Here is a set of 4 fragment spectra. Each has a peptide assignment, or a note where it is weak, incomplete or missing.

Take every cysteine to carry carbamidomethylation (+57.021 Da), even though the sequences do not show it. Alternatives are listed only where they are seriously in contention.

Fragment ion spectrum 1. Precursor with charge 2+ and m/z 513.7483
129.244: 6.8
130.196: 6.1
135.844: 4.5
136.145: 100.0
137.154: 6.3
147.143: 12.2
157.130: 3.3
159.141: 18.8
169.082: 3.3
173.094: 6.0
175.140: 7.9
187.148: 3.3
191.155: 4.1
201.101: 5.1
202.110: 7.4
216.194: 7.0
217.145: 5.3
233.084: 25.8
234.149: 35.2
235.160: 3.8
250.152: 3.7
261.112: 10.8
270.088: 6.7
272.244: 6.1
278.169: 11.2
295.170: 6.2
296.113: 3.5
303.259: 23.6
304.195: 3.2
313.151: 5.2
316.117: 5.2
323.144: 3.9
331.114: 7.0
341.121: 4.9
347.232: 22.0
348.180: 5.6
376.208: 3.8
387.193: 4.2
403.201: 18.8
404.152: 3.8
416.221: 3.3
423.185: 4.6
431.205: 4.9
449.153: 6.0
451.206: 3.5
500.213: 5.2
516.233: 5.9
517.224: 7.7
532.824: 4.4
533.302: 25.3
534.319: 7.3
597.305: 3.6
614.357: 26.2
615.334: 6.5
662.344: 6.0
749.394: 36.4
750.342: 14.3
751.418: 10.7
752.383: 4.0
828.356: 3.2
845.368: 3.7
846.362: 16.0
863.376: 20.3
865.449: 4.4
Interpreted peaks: {"234.149": "y2", "347.232": "y3", "533.302": "y4", "662.344": "y5", "749.394": "y6", "863.376": "b7-NH3"}
What it could be: {"YNSEWLSK": "99%"}
Elemental formula: C47H67N11O15 | Theoretical neutral mass: 1025.4818 Da | Protein match: Tyrosine--tRNA ligase (tyrS, Q119C0) | Protein positions: 131-138 | Organism: Trichodesmium erythraeum

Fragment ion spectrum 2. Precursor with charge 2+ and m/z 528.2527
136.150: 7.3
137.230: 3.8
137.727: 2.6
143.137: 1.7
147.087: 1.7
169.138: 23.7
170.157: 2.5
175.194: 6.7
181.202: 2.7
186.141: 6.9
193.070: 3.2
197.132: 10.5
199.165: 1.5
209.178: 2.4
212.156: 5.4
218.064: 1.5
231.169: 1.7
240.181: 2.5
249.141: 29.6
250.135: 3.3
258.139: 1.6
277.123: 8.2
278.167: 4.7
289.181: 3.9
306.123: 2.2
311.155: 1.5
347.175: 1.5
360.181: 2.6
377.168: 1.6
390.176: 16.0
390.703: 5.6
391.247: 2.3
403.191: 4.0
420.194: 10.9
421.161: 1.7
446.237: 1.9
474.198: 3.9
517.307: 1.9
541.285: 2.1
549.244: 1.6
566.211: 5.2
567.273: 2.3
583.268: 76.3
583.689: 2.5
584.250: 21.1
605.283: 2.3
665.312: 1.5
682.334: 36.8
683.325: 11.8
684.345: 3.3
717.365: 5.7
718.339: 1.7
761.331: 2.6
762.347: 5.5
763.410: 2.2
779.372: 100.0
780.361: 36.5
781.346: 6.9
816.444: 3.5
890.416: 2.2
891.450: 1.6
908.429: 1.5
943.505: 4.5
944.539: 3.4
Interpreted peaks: {"420.194": "y3", "583.268": "y4", "682.334": "y5", "779.372": "y6", "908.429": "y7", "277.123": "b2", "403.191": "y3-NH3", "665.312": "y5-NH3", "762.347": "y6-NH3", "890.416": "y7-H2O", "197.132": "int(PV)", "605.283": "int(PVYNM)"}
What it could be: {"FEPVYNMR": "99%"}
Elemental formula: C48H70N12O13S | Theoretical neutral mass: 1054.4906 Da | Protein match: Peptidase M16C associated (Tery_1179, Q116N7) | Protein positions: 785-792 | Organism: Trichodesmium erythraeum

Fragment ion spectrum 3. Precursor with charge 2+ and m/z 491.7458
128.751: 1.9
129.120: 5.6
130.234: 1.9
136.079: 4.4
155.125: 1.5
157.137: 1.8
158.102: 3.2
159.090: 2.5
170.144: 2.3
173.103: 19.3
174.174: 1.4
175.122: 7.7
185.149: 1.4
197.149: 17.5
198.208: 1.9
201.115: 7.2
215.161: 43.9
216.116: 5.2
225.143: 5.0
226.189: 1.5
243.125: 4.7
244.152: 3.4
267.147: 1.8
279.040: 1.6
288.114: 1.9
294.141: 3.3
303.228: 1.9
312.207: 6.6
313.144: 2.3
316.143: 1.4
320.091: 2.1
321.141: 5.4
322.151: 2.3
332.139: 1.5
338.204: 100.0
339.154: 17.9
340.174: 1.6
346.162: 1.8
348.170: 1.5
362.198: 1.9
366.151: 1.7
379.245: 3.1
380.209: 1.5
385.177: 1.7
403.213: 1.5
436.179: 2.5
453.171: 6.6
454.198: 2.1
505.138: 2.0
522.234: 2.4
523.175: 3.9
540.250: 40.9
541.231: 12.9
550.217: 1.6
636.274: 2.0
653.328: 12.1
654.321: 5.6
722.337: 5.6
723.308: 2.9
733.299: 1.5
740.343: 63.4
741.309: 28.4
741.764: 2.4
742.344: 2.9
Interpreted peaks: {"175.122": "y1", "540.250": "y4", "653.328": "y5", "740.343": "y6", "243.125": "b2", "436.179": "y3-NH3", "522.234": "y4-H2O", "636.274": "y5-NH3", "722.337": "y6-H2O", "723.308": "y6-NH3", "654.321": "y5+i"}
What it could be: {"EISLSDYR": "99%"}
Elemental formula: C42H67N11O16 | Theoretical neutral mass: 981.4767 Da | Protein match: thioredoxin-dependent peroxiredoxin (Tery_2703, Q111D2) | Protein positions: 55-62 | Organism: Trichodesmium erythraeum

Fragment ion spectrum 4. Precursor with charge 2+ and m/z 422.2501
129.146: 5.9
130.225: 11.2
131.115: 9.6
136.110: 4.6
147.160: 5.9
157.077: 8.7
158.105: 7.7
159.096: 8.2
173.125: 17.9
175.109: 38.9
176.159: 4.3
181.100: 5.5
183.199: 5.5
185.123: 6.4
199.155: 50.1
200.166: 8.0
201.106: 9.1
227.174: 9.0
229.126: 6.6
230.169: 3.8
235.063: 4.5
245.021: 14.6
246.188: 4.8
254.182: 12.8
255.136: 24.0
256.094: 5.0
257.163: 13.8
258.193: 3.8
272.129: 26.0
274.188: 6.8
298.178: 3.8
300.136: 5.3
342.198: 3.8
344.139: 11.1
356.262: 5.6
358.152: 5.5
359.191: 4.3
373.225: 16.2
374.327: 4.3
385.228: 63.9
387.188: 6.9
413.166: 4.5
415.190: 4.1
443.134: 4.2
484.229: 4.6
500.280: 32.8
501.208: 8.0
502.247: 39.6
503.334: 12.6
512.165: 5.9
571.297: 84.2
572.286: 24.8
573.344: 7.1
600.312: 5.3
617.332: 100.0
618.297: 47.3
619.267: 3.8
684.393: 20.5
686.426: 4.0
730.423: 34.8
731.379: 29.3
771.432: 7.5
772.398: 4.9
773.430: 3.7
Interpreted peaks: {"274.188": "y2", "617.332": "y5", "730.423": "y6", "227.174": "b2", "342.198": "b3", "257.163": "y2-NH3", "600.312": "y5-NH3"}
What it could be: {"LLDEVVR": "75%"}

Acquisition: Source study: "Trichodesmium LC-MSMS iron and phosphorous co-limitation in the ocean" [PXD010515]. The sample material stems from Trichodesmium erythraeum IMS101. Sample conditions: strain: IMS101. Proteins were subjected to digestion with trypsin. Spectra were acquired on Orbitrap Fusion.